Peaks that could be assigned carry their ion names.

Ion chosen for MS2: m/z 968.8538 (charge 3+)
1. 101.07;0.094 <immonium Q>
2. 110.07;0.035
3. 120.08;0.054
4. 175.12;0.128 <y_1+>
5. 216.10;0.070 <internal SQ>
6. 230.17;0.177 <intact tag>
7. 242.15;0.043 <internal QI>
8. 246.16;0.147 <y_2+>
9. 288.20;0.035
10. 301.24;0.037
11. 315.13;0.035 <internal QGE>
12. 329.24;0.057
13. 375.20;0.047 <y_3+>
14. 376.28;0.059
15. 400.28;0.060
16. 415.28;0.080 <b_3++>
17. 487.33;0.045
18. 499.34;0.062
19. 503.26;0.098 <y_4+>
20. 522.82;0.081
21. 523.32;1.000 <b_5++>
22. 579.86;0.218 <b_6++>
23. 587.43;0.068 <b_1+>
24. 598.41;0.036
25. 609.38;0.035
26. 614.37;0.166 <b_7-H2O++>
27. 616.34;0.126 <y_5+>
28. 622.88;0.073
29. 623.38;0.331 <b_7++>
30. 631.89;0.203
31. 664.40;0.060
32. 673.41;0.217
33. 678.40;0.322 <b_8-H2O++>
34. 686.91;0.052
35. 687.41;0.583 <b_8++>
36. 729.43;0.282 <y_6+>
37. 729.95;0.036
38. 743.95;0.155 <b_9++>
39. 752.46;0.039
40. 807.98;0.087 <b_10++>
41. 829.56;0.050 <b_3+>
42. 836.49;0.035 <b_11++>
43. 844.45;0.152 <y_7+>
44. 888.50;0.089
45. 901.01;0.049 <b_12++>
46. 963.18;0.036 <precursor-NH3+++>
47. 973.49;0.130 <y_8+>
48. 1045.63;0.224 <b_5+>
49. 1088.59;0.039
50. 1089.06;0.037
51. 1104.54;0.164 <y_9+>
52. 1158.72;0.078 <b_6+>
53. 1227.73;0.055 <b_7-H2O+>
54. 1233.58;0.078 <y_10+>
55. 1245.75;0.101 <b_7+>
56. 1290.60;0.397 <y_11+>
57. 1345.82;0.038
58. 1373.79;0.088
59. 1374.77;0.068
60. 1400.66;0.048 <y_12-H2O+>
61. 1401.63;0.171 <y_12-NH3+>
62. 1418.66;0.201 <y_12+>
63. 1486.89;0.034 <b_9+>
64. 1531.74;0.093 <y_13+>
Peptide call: (tmt)-K(tmt)LETDISQIQGEMEDIIQEAR (confident)
Modifications: a TMT 6/10/11-plex tag on the N-terminus and a TMT 6/10/11-plex tag on K1
Molecular formula: C118[13C]8H212N30[15N]2O43S
Theoretical neutral mass: 2903.5316 Da
Precursor mass error: +2.7 ppm
From protein: Myosin-1 (MYH1, P12882)
Protein positions: 1733-1753
Organism: Homo sapiens
Order taken from the database: L2-E3, T4-D5

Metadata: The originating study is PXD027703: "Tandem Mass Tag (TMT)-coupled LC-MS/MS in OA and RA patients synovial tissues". Species: Homo sapiens. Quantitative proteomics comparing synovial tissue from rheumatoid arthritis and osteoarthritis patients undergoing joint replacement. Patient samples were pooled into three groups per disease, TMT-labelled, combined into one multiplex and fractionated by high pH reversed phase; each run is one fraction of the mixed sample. Proteolytic enzyme: trypsin. Acquisition: HCD on Q Exactive.